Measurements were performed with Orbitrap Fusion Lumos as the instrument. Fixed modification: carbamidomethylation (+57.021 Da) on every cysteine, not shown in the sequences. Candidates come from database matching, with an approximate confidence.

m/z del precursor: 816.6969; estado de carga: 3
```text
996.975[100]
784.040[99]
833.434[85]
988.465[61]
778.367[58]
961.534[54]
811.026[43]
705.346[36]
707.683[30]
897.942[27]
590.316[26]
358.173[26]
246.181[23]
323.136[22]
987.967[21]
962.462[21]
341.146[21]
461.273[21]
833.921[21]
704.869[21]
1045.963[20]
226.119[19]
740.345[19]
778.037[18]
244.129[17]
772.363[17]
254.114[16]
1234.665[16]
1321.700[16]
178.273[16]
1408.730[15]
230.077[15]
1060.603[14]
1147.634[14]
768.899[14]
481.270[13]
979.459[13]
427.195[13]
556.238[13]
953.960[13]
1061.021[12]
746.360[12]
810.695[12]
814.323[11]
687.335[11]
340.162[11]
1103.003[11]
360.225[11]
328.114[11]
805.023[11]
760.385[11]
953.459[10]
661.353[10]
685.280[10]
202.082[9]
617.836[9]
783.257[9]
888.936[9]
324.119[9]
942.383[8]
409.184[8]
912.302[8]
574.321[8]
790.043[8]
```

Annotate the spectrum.
ion	m/z
y2 +VK	246.18
y3 +N	360.23
y4 +T	461.27
y5 +E	590.32
y6 +D	705.35
y7 +K	833.43
y8 +K	961.53
y8++	481.27
y9 +V	1060.60
y10 +S	1147.63
y10++	574.32
y11 +S	1234.67
y11++	617.84
y12 +S	1321.70
y12++	661.35
y13 +S	1408.73
y13++	704.87
y14++ +Q	768.90
y16++ +EE	897.94
y17++ +E	962.46
y18++ +S[Phospho]	1045.96
y19+++ +K	740.35
b2 +ND	230.08
b3 +K	358.17
b6 +S[Phospho]EE	783.26
b7 +E	912.30
y6-H2O	687.34
y14-NH3++	760.39
y16-H2O++	888.94
y17-H2O++	953.46
y18-H3PO4++	996.98
y19-H3PO4++	1061.02
b3-H2O	340.16
b3-NH3	341.15
b4-H3PO4	427.20
b5-H3PO4	556.24
b6-H3PO4	685.28
b7-H3PO4	814.32
b8-H3PO4	942.38
a2	202.08
precursor-H3PO4+++	784.04
precursor-H2O+++	810.70
precursor-NH3+++	811.03
int DK	244.13
y17-H2O++ M+1	953.96

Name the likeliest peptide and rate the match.
1. NDKS[Phospho]EEEQSSSSVKKDETNVK [99%]